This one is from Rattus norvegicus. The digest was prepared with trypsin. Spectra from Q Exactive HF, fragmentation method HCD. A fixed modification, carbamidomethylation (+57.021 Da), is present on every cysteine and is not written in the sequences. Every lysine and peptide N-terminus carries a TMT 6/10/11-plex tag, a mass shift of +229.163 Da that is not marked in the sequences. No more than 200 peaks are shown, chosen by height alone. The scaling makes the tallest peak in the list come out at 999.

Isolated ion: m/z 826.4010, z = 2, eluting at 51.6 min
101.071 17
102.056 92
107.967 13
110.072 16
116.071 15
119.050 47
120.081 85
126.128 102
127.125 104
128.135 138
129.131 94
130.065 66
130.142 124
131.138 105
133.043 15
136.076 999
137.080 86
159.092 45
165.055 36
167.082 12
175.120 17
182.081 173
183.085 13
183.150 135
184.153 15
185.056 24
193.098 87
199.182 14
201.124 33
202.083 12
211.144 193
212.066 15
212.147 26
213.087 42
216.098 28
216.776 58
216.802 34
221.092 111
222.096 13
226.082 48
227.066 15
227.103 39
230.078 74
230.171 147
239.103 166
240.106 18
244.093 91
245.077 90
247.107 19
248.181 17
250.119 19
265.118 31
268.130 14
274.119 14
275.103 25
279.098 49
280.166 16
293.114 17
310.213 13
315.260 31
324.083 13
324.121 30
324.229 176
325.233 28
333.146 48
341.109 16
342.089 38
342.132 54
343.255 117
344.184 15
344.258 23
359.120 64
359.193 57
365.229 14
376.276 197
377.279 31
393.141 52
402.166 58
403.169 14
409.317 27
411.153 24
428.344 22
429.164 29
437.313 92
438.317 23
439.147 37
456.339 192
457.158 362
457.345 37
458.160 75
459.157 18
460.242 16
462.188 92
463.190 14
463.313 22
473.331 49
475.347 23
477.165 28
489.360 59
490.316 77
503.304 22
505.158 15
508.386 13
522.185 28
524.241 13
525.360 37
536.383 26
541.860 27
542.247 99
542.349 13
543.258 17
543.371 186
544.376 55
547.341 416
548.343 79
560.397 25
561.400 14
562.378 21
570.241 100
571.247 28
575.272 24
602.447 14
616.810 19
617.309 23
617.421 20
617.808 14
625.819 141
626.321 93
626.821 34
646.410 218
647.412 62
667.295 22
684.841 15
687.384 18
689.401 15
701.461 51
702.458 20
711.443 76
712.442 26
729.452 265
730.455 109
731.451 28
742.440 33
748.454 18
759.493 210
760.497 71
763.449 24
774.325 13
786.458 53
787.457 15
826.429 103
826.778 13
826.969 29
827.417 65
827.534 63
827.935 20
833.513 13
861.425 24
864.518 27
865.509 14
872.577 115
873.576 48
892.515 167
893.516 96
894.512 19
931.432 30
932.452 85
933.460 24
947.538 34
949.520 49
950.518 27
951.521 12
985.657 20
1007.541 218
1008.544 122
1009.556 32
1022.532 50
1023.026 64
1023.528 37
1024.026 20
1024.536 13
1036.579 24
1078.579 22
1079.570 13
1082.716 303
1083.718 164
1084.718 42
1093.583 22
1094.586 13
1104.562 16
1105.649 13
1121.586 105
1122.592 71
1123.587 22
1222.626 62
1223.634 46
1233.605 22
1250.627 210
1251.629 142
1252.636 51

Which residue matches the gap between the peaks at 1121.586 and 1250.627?
With a residue mass of 129.043, glutamate (E) matches the gap of 129.041.

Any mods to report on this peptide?
No reportable modification.

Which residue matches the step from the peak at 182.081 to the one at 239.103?
The match is glycine (G): gap 57.022, residue mass 57.021.

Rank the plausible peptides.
{"LISWYDNEYGY": "99%"}

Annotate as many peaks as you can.
- E immonium, 102.056
- tag reporter, 126.128
- tag reporter, 127.125
- tag reporter, 128.135
- tag reporter, 129.131
- tag reporter, 130.142
- tag reporter, 131.138
- Y immonium, 136.076
- Y immonium M+1, 137.080
- W immonium, 159.092
- y1, 182.081
- y1 M+1, 183.085
- y2-H2O, 221.092
- y2-H2O M+1, 222.096
- cleaved tag, 230.171
- y2, 239.103
- y2 M+1, 240.106
- a1, 315.260
- int(DNE-H2O), 341.109
- b1, 343.255
- b1 M+1, 344.258
- int(DNE), 359.120
- int(YDN), 393.141
- y3, 402.166
- y3 M+1, 403.169
- a2, 428.344
- b2, 456.339
- b2 M+1, 457.345
- int(YDNE), 522.185
- b3-H2O, 525.360
- b3, 543.371
- b3 M+1, 544.376
- a4, 701.461
- a4 M+1, 702.458
- b4-H2O, 711.443
- b4-H2O M+1, 712.442
- b4, 729.452
- b4 M+1, 730.455
- a5, 864.518
- b5, 892.515
- b5 M+1, 893.516
- b5 M+2, 894.512
- b6, 1007.541
- b6 M+1, 1008.544
- b6 M+2, 1009.556
- a7, 1093.583
- a7 M+1, 1094.586
- b7-NH3, 1104.562
- b7, 1121.586
- b7 M+1, 1122.592
- b7 M+2, 1123.587
- a8, 1222.626
- a8 M+1, 1223.634
- b8-NH3, 1233.605
- b8, 1250.627
- b8 M+1, 1251.629
- b8 M+2, 1252.636